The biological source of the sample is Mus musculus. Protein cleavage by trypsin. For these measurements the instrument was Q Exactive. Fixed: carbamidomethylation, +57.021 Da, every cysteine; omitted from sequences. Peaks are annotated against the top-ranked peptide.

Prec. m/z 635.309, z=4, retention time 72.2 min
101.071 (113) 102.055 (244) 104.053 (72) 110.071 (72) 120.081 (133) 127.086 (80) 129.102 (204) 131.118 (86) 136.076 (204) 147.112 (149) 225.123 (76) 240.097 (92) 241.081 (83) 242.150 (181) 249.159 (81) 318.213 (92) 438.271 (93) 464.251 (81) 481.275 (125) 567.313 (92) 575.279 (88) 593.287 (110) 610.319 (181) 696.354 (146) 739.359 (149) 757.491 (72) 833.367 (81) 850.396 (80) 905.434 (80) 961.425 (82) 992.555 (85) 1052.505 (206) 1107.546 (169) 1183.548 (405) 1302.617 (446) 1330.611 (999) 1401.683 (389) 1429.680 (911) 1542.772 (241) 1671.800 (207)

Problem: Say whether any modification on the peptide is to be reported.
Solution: Yes, this peptide has carbamylation on K18.

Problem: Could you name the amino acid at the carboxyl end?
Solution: Lysine, written K.

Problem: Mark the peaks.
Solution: y1 +K (147.112), y2 +K(carb) (318.213), y3 +Y (481.275), y4 +E (610.319), y5 +E (739.359), b2 +LQ (242.150), b8 (1052.505), b9 +M (1183.548), b10 +F (1330.611), b11 +V (1429.680), b12 +L (1542.772), b13 +E (1671.800), y1-H2O (129.102), y3-NH3 (464.251), y4-NH3 (593.287), y6-NH3 (850.396), b2-NH3 (225.123), a10 (1302.617), a11 (1401.683), imm(Q) (101.071), imm(E) (102.055), imm(M) (104.053), imm(H) (110.071), imm(F) (120.081), imm(Y) (136.076)

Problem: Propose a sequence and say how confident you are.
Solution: LQQFFNHHMFVLEQEEYK(carb)K
Reliability: very likely, 90%

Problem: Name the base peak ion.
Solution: What appears at m/z 1330.611 is b10, namely the first 10 residues (LQQFFNHHMF), charge 1+.

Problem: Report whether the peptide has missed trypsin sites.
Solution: Zero.